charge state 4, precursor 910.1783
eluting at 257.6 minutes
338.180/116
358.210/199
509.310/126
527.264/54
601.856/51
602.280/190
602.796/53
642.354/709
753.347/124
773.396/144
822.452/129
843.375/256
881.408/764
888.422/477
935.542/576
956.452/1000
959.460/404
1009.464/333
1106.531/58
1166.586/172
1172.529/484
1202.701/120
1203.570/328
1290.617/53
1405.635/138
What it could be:
1. ADDRAWQLPLFEEYQEQLDSPFADMGNIGGPK [probable]
Modifications: none
Chemical formula: C162H237N41O53S
Calculated mass: 3636.6831 Da
Precursor mass error: +0.3 ppm
Matched intensity: 57%
Cleavages seen: 13 of 31
Species: Pseudomonas putida
Residues whose order the peaks leave open: A1-Q7, F11-L18, G26-I28, G29-K32
Peak annotations:
mz,ion
956.452,b8
642.354,y7
888.422,y9
959.460,y10
1203.570,y12
843.375,b7
358.210,y4
1166.586,b10
773.396,y8
1405.635,y14
1106.531,y11
527.264,b9^2
1290.617,y13
Apparently also in the isolation window: MVLEHLVLPGLLQLYQGATAQDYR, 3+, precursor 910.16. Ions: y2 338.180, y6 753.347, b7 822.452, y8 881.408, b8 935.542, y9 1009.464, y10 1172.529, b11 1202.701

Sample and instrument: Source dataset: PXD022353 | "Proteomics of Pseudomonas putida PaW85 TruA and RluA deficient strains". The biological source of the sample is Pseudomonas putida KT2440. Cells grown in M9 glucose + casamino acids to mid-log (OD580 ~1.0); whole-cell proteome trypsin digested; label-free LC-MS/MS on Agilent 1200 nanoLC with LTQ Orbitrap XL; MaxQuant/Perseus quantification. Experimental condition: strain: PaW85 (KT2440 isogenic); material: whole cells; genotype: truA deletion; medium: M9 glucose + casamino acids; time: mid-log phase. The proteins underwent trypsin digestion. The instrument in this experiment was LTQ Orbitrap XL.